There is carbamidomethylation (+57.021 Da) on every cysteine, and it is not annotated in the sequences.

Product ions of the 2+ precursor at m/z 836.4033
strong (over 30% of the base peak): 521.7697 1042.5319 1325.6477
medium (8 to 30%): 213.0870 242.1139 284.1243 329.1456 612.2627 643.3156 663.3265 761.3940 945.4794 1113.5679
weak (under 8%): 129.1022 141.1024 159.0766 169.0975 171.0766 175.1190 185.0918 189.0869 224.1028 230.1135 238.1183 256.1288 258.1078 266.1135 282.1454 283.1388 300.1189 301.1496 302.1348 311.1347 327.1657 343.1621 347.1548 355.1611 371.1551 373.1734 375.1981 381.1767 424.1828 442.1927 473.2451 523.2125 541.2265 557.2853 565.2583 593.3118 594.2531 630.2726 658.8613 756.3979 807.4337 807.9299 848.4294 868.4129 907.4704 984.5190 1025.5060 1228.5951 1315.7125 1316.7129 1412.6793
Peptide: ASTSPDAPPSPAAFAER (prob. 0.99)
Precursor error: +1.2 ppm; Explained intensity: 82%; Backbone bonds with an ion: 11 of 16; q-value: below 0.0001; Protein: Uncharacterized protein (MXAN_1592, Q1DBX9); Location: 248-264
Peak assignments:
| m/z | ion |
|---|---|
| 1042.5319 | y10 |
| 521.7697 | y10^2+ |
| 1325.6477 | y13 |
| 945.4794 | y9 |
| 284.1243 | internal-PDA |
| 1113.5679 | y11 |
| 761.3940 | y7 |
| 329.1456 | b4-H2O |
| 213.0870 | internal-PD |
| 242.1139 | b3-H2O |
| 663.3265 | y13^2+ |
| 612.2627 | b7-H2O |
| 171.0766 | internal-ST-H2O |
| 1228.5951 | y12 |
| 159.0766 | b2 |
| 175.1190 | y1 |
| 300.1189 | internal-SPD |
| 371.1551 | internal-SPDA |
| 169.0975 | internal-AP |
| 185.0918 | internal-SP |
| 848.4294 | y8 |
| 256.1288 | internal-SPA |
| 238.1183 | internal-SPA-H2O |
| 630.2726 | b7 |
| 375.1981 | y3 |
| 541.2265 | b6-H2O |
| 282.1454 | internal-PPS |
| 1025.5060 | y10-NH3 |
| 1412.6793 | y14 |
| 141.1024 | internal-AP-CO |
| 473.2451 | y9^2+ |
| 189.0869 | internal-ST |
| 327.1657 | internal-SPAA |
| 347.1548 | b4 |
| 557.2853 | y11^2+ |
| 381.1767 | internal-PDAP |
| 373.1734 | internal-STSP |
| 565.2583 | internal-PDAPPS |

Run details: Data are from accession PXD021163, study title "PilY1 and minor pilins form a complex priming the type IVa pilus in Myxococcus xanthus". Source organism: Myxococcus xanthus DK 1622. Conditions of this sample: strain: DK1622 derivative. The proteins underwent trypsin digestion. Acquisition instrument: Q Exactive.